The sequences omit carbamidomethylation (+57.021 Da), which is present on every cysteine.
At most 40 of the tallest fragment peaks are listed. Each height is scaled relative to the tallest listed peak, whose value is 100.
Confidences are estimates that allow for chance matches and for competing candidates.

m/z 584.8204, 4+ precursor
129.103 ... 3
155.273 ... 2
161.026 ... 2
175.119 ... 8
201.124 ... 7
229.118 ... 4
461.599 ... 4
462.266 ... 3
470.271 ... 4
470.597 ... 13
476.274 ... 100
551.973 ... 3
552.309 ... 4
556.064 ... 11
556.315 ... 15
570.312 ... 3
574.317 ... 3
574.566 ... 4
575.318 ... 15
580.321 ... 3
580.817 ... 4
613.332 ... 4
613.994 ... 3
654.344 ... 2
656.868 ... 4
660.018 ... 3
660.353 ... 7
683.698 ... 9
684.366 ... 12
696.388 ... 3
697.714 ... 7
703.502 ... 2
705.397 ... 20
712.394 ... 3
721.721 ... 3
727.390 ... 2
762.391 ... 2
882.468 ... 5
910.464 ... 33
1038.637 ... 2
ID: DLLRDAPEPGVRVRTACAALR (90%)
Modified residues: only the fixed ones
Formula: C98H170N34O30S
Error: -0.8 ppm
Matched intensity: 77%
Fragment annotation: 175.12 [y1]; 762.39 [y7]; 476.27 [y13 3+]; 575.32 [y16 3+]; 556.06 [y20 4+]; 229.12 [b2]; 613.33 [b5]; 684.37 [b6]; 910.46 [b8]; 660.35 [b12 2+]; 660.02 [b18 3+]; 683.70 [b19 3+]; 656.87 [y12-NH3 2+]; 705.40 [y13-NH3 2+]; 201.12 [a2]; 882.47 [a8]; 580.32 [p-H2O 4+]; 556.32 [y20 4+ iso1]

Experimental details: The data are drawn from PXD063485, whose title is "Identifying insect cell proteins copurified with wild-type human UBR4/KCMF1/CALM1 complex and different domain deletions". The sample is from Trichoplusia ni. Sample conditions: strain: High Five cells; material: purified recombinant human UBR4/KCMF1/CALM1 complex with copurified insect proteins; extract: HisTrap affinity and size-exclusion purification. The peptides result from digestion with Asp-N. The instrument was Orbitrap Exploris 480, and the fragmentation method was HCD.